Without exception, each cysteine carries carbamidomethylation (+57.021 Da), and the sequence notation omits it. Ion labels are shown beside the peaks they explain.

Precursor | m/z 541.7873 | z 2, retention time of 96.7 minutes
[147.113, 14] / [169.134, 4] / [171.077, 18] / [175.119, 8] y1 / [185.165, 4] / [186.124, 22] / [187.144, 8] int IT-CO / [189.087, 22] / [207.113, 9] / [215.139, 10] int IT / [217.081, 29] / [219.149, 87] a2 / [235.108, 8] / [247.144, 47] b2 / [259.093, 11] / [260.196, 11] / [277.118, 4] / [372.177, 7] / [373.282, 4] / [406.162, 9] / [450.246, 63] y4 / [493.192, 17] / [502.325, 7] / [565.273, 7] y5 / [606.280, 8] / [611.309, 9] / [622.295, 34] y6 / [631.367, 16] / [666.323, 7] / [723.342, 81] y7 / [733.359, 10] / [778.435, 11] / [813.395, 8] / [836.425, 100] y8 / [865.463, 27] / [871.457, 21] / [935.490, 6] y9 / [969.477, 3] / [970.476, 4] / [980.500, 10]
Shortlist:
  FVITGDAGFR (confidence 99%)
Molecular formula: C50H75N13O14 | Precursor error: +4.1 ppm | Share of listed intensity explained: 57% | Cleavages seen: 7 of 9 | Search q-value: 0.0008 | Protein match: Acetyl-coenzyme A synthetase (acsA, Q6MNF1) | Organism: Bdellovibrio bacteriovorus | Order not shown by the fragments: A7-F9

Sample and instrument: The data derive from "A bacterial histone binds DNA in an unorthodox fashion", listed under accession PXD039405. Conditions of this sample: organism: Bdellovibrio bacteriovorus; material: cells; extract: whole cell extract; method: Q Exactive, HCD, 120 min gradient. Digest: trypsin. Fragmentation technique: HCD.